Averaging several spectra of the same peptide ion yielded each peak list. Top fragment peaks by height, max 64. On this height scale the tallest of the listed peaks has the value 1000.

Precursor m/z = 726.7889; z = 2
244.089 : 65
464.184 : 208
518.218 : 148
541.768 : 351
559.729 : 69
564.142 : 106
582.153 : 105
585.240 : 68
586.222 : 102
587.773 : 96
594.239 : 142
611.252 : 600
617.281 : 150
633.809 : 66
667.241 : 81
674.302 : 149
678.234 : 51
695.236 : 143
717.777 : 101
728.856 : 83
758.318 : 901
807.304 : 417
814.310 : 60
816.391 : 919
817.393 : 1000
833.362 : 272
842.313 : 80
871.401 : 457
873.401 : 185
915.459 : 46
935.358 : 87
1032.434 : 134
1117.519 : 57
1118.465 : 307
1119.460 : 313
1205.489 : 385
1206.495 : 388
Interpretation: SC[Carbamidomethyl]SSC[Carbamidomethyl]LFFEC[Carbamidomethyl]R
Estimated probability: 0.99
Formula: C59H89N17O20S3
Theoretical neutral mass: 1451.5632 Da
Share of listed intensity explained: 48%
Ions assigned:
244.089 : 65 "unassigned"
464.184 : 208 "y3+"
518.218 : 148 "unassigned"
541.768 : 351 "unassigned"
559.729 : 69 "y8++"
564.142 : 106 "b5-H2O+"
582.153 : 105 "b5+"
585.240 : 68 "unassigned"
586.222 : 102 "unassigned"
587.773 : 96 "unassigned"
594.239 : 142 "unassigned"
611.252 : 600 "y4+"
617.281 : 150 "unassigned"
633.809 : 66 "unassigned"
667.241 : 81 "a6+"
674.302 : 149 "unassigned"
678.234 : 51 "unassigned"
695.236 : 143 "b6+"
717.777 : 101 "precursor-H2O++"
728.856 : 83 "unassigned"
758.318 : 901 "y5+"
807.304 : 417 "unassigned"
814.310 : 60 "a7+"
816.391 : 919 "unassigned"
817.393 : 1000 "unassigned"
833.362 : 272 "unassigned"
842.313 : 80 "b7+"
871.401 : 457 "y6+"
873.401 : 185 "unassigned"
915.459 : 46 "unassigned"
935.358 : 87 "unassigned"
1032.434 : 134 "unassigned"
1117.519 : 57 "unassigned"
1118.465 : 307 "y8+"
1119.460 : 313 "y8+ isotope"
1205.489 : 385 "y9+"
1206.495 : 388 "y9+ isotope"

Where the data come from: Sampled organism(s): Zea mays. Fragmentation technique: CID.